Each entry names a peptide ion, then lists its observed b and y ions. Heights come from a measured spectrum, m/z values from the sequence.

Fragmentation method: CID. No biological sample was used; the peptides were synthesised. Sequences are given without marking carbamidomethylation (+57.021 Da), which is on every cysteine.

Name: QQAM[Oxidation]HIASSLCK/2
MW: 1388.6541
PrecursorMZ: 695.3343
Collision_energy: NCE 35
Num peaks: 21
307.1435 187 y2
420.2275 125 y3
458.2395 187 y8^2
507.2596 312 y4
531.7571 187 y9^2
542.2662 62 b10^2
567.2758 375 y10^2
594.2916 437 y5
612.2559 62 b5
622.2816 375 b11^2
631.3050 749 y11^2
665.3287 999 y6
725.3399 125 b6
778.4128 187 y7
796.3770 125 b7
915.4717 375 y8
970.4411 62 b9
1062.5071 125 y9
1083.5251 62 b10
1133.5442 312 y10
1243.5558 125 b11

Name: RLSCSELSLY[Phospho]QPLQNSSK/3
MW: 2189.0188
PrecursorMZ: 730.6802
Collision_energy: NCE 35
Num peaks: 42
234.1448 30 y2
270.1924 20 b2
282.1428 10 y5^2
302.6472 10 b5^2
321.1768 40 y3
357.2245 60 b3
367.1685 20 b6^2
387.2112 210 y7^2
423.7105 40 b7^2
435.2198 160 y4
451.2405 70 y8^2
467.2266 60 b8^2
517.2551 40 b4
523.7686 80 b9^2
563.2784 240 y5
572.7554 170 y9^2
604.2872 50 b5
629.2974 250 y10^2
645.2834 669 b10^2
672.8134 310 y11^2
676.3624 130 y6
709.3127 999 b11^2
757.8391 30 b12^2
773.4152 929 y7
793.8767 20 y13^2
814.3811 280 b13^2
837.3928 30 y14^2
846.4138 290 b7
878.4104 220 b14^2
901.4738 400 y8
917.4081 30 y15^2
933.4459 220 b8
935.4319 100 b15^2
960.9241 30 y16^2
978.9479 160 b16^2
1022.4639 110 b17^2
1046.5299 250 b9
1144.5034 280 y9
1257.5875 30 y10
1289.5596 170 b10
1344.6195 20 y11
1417.6182 100 b11

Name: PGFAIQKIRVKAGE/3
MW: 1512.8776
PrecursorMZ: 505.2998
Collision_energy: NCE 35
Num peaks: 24
155.0815 40 b2
205.0819 10 y2
276.1190 30 y3
302.1499 50 b3
373.1870 50 b4
386.7374 40 y7^2
404.2140 30 y4
428.2580 10 b8^2
450.7849 40 y8^2
486.2711 60 b5
514.8142 40 y9^2
555.8428 20 b10^2
571.3562 190 y10^2
606.8748 310 y11^2
614.3297 20 b6
619.8903 60 b11^2
655.4088 20 b12^2
659.3835 30 y6
680.4090 629 y12^2
683.9195 90 b13^2
708.9197 999 y13^2
772.4676 40 y7
900.5625 30 y8
1028.6211 10 y9

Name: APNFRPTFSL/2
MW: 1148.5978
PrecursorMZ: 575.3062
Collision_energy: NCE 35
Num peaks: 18
219.1339 120 y2
283.1401 20 b3
366.2024 30 y3
430.2085 70 b4
466.2429 160 b8^2
467.2500 40 y4
491.2613 80 y8^2
509.7589 619 b9^2
539.7877 999 y9^2
564.3028 270 y5
586.3096 240 b5
683.3624 10 b6
720.4039 190 y6
784.4100 80 b7
867.4723 130 y7
931.4785 280 b8
981.5153 240 y8
1018.5105 90 b9

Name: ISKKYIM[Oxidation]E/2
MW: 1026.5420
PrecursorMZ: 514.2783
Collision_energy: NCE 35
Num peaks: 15
201.1234 118 b2
295.0958 215 y2
329.2183 59 b3
367.2340 20 b6^2
408.1799 78 y3
414.2202 372 y6^2
440.7517 450 b7^2
457.3133 999 b4
571.2432 118 y4
620.3766 157 b5
699.3382 313 y5
733.4607 274 b6
827.4332 333 y6
880.4961 196 b7
914.4652 215 y7

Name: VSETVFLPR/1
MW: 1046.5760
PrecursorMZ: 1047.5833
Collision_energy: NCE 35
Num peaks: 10
385.2558 60 y3
417.1980 20 b4
516.2664 40 b5
532.3242 60 y4
631.3926 100 y5
663.3348 40 b6
732.4403 999 y6
776.4189 30 b7
861.4828 90 y7
873.4716 10 b8

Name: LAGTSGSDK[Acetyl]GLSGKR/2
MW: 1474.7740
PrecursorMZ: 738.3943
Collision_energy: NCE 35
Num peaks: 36
242.1499 10 b3
303.2139 30 y2
343.1976 70 b4
360.2354 70 y3
394.2429 40 y7^2
430.2296 30 b5
447.2674 300 y4
451.7563 30 y8^2
487.2511 60 b6
495.2724 40 y9^2
515.2642 10 b11^2
523.7831 50 y10^2
558.7802 40 b12^2
560.3515 120 y5
567.2991 310 y11^2
574.2831 30 b7
587.2910 10 b13^2
617.3729 500 y6
646.3337 999 y13^2
651.3384 10 b14^2
681.8522 450 y14^2
689.3101 370 b8
787.4785 889 y7
859.4156 20 b9
902.5054 190 y8
916.4371 40 b10
989.5374 150 y9
1029.5211 50 b11
1046.5588 400 y10
1116.5531 30 b12
1133.5909 390 y11
1173.5746 30 b13
1234.6385 20 y12
1291.6600 70 y13
1301.6696 70 b14
1362.6971 10 y14

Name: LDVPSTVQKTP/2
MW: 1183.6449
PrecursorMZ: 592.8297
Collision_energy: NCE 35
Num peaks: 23
217.1183 40 y2
229.1183 30 b2
328.1867 90 b3
345.2133 60 y3
425.2395 20 b4
429.2400 170 y8^2
473.2718 50 y4
478.7742 200 y9^2
484.7742 20 b9^2
512.2715 70 b5
535.2980 999 b10^2
536.2877 290 y10^2
572.3402 30 y5
613.3192 10 b6
673.3879 20 y6
712.3876 50 b7
760.4199 20 y7
840.4462 80 b8
857.4727 280 y8
956.5411 20 y9
968.5411 90 b9
1069.5887 649 b10
1071.5681 150 y10

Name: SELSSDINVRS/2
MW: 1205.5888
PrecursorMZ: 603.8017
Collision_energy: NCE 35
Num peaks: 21
217.0819 811 b2
262.1510 521 y2
330.1660 622 b3
352.1903 29 y6^2
361.2194 159 y3
417.1980 304 b4
439.2223 29 y8^2
475.2623 666 y4
495.7644 739 y9^2
504.2300 217 b5
551.2804 724 b10^2
560.2856 87 y10^2
588.3464 521 y5
619.2570 348 b6
703.3734 217 y6
732.3410 159 b7
790.4053 550 y7
846.3840 130 b8
877.4374 999 y8
945.4524 348 b9
990.5214 594 y9

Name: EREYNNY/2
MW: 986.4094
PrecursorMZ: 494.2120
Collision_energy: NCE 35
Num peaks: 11
182.0812 624 y1
286.1510 125 b2
296.1241 333 y2
403.6750 541 b6^2
410.1670 166 y3
415.1936 83 b3
573.2303 83 y4
578.2569 250 b4
692.2998 458 b5
702.2729 83 y5
806.3428 999 b6

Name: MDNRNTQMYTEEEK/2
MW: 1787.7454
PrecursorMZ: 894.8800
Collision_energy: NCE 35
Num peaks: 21
276.1554 20 y2
405.1980 30 y3
517.2188 20 b4
534.2406 30 y4
635.2883 100 y5
714.8248 10 y11^2
732.3093 20 b6
771.8463 999 y12^2
798.3516 100 y6
821.8272 20 b13^2
860.3679 90 b7
929.3921 60 y7
991.4084 120 b8
1057.4507 10 y8
1154.4717 180 b9
1158.4983 20 y9
1255.5194 60 b10
1272.5413 20 y10
1384.5620 90 b11
1513.6046 110 b12
1642.6472 70 b13

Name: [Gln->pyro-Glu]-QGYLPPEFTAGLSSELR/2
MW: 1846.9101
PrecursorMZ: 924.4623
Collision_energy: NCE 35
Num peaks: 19
417.2456 10 y3
445.2082 10 b4
504.2776 20 y4
591.3097 80 y5
653.8355 20 y12^2
702.3619 999 y13^2
704.3937 20 y6
758.9039 50 y14^2
761.4152 40 y7
768.3563 30 b7
832.4523 30 y8
915.4247 60 b8
933.5000 40 y9
1016.4724 10 b9
1080.5684 40 y10
1144.5310 10 b11
1257.6150 40 b12
1306.6637 20 y12
1403.7166 70 y13

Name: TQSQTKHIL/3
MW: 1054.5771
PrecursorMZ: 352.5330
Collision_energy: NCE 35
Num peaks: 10
132.1019 54 y1
230.1135 254 b2
245.1860 73 y2
306.1974 109 y5^2
337.6770 145 b6^2
406.2065 109 b7^2
413.7427 999 y7^2
445.2041 36 b4
462.7485 363 b8^2
477.7720 291 y8^2

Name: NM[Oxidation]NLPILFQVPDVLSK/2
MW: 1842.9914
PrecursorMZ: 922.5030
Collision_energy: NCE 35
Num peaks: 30
262.0856 20 b2
347.2289 30 y3
376.1285 80 b3
446.2973 30 y4
489.2126 260 b4
561.3243 20 y5
586.2654 20 b5
658.3770 400 y6
678.4003 40 y12^2
699.3494 70 b6
734.9423 40 y13^2
757.4454 190 y7
791.9638 50 y14^2
812.4335 90 b7
865.4815 50 y15^2
885.5040 170 y8
959.5019 80 b8
1032.5724 250 y9
1087.5604 100 b9
1145.6565 220 y10
1186.6289 270 b10
1258.7406 20 y11
1283.6816 10 b11
1355.7933 999 y12
1398.7086 20 b12
1468.8773 50 y13
1497.7770 50 b13
1582.9203 40 y14
1610.8611 40 b14
1697.8931 20 b15